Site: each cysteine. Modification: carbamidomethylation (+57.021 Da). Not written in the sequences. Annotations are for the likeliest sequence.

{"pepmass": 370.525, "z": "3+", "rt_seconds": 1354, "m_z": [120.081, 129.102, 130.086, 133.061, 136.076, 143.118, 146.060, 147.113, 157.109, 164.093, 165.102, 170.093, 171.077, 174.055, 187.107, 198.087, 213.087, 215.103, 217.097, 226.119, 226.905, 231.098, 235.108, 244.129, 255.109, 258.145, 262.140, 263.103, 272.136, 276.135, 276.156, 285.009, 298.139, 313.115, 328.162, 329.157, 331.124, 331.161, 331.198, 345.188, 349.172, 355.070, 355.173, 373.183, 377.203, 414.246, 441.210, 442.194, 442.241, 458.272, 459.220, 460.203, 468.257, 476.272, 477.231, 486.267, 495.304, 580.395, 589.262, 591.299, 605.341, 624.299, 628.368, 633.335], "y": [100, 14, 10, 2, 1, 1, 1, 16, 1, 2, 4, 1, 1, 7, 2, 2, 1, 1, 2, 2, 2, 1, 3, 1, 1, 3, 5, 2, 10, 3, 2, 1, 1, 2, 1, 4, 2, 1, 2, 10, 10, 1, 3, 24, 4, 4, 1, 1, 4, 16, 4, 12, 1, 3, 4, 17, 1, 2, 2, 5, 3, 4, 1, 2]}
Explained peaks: y1 at 147.11, y2 at 262.14, y3 at 349.17, y4 at 477.23, y5 at 624.30, b2 at 272.14, b3 at 373.18, b4 at 486.27, b5 at 633.34, y1-H2O at 129.10, y1-NH3 at 130.09, y2-H2O at 244.13, y3-H2O at 331.16, y4-H2O at 459.22, y4-NH3 at 460.20, b2-NH3 at 255.11, b3-H2O at 355.17, b4-H2O at 468.26, a3 at 345.19, a4 at 458.27, a5 at 605.34, FQ internal at 276.14, QSD-H2O internal at 313.12, QSD internal at 331.12, F immonium at 120.08
Leading candidate: RDTLFQSDK
Match confidence: 99%
Elemental formula: C47H76N14O17 | Calculated mass: 1108.5513 Da | Intensity explained: 77% | Cleavages seen: 7 of 8 | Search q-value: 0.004

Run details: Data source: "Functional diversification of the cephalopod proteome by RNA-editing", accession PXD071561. Sample organism: Doryteuthis pealeii. Digestion of the proteins employed trypsin. These are HCD spectra acquired on Orbitrap Exploris 480.